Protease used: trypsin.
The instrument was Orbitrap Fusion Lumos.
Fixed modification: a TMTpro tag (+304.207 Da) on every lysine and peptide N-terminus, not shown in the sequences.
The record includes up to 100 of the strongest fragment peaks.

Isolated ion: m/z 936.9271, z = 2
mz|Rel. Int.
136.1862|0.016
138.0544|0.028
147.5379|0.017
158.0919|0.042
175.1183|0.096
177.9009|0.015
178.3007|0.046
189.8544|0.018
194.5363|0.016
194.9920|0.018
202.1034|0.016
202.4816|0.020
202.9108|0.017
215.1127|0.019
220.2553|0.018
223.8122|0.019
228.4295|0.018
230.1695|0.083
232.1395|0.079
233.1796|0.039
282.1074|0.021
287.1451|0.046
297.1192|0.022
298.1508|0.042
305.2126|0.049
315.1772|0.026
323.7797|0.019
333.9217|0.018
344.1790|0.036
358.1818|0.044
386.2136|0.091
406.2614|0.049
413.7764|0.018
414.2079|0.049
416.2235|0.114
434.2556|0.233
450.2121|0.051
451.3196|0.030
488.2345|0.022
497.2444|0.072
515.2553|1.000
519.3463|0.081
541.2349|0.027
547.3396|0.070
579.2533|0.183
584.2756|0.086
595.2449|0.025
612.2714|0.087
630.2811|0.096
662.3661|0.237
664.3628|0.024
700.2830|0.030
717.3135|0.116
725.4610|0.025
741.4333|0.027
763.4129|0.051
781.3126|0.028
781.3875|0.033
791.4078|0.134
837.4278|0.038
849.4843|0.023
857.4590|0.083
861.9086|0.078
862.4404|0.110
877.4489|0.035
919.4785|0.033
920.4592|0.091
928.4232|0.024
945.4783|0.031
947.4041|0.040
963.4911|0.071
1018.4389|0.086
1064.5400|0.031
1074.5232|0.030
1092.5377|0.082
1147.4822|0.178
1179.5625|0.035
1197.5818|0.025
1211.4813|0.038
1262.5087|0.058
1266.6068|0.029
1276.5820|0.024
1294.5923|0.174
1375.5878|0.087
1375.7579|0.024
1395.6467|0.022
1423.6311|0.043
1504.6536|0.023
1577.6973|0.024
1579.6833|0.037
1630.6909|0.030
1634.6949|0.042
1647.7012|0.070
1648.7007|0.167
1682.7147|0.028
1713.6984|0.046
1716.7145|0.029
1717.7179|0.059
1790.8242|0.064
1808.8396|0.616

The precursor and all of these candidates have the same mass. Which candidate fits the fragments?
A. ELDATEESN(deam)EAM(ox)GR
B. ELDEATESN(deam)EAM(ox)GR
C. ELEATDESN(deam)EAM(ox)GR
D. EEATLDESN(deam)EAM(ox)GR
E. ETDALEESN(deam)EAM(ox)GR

Option B: ELDEATESN(deam)EAM(ox)GR.

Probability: 99%
Labelled peaks: 515.2553 is y5-CH4SO, 662.3661 is b3, 434.2556 is b1, 579.2533 is y5, 1147.4822 is y11-CH4SO, 1294.5923 is b9, 791.4078 is b4, 717.3135 is y7-CH4SO, 862.4404 is b5, 175.1183 is y1, 630.2811 is y6-CH4SO, 386.2136 is y4-CH4SO, 1375.5878 is y13-CH4SO, 1018.4389 is y10-CH4SO, 1092.5377 is b7, 519.3463 is a2, 232.1395 is y2, 963.4911 is b6, 547.3396 is b2, 1262.5087 is y12-CH4SO, 450.2121 is y4, 763.4129 is a4, 406.2614 is a1, 305.2126 is intact tag, 1423.6311 is b10, 158.0919 is y1-NH3, 947.4041 is y9-CH4SO, 1211.4813 is y11, 1179.5625 is b8, 1064.5400 is a7, 945.4783 is b6-H2O, 1074.5232 is b7-H2O, 781.3126 is y7, 315.1772 is y3-CH4SO, 1276.5820 is b9-H2O, 1395.6467 is a10, 215.1127 is y2-NH3